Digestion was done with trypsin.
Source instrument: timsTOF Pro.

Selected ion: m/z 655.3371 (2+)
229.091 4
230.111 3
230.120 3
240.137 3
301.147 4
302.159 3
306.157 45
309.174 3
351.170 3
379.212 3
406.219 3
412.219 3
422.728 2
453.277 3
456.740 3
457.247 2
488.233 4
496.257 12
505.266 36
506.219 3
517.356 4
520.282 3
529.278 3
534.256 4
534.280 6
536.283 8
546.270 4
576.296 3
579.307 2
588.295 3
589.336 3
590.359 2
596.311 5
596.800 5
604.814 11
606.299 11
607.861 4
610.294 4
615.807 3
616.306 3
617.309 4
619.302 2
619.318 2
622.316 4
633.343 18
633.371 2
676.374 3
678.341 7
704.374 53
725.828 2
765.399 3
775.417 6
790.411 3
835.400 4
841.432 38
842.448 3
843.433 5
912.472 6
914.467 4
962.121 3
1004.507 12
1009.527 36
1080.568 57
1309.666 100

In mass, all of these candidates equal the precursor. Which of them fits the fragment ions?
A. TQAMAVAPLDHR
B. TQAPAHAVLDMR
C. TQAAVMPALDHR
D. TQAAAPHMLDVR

TQAPAHAVLDMR, option B.

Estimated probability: 99%
Explained peaks: 230.111 = b2+, 240.137 = int(APA), 301.147 = b3+, 306.157 = y2+, 412.219 = y7-H2O++, 456.740 = y8++, 496.257 = y9-H2O++, 505.266 = y9++, 534.280 = y4+, 588.295 = b6-H2O+, 596.311 = y11-NH3++, 604.814 = y11++, 606.299 = b6+, 616.306 = y5-NH3+, 633.343 = y5+, 704.374 = y6+, 841.432 = y7+, 912.472 = y8+, 1004.507 = b10+, 1009.527 = y9+, 1080.568 = y10+, 1309.666 = prec+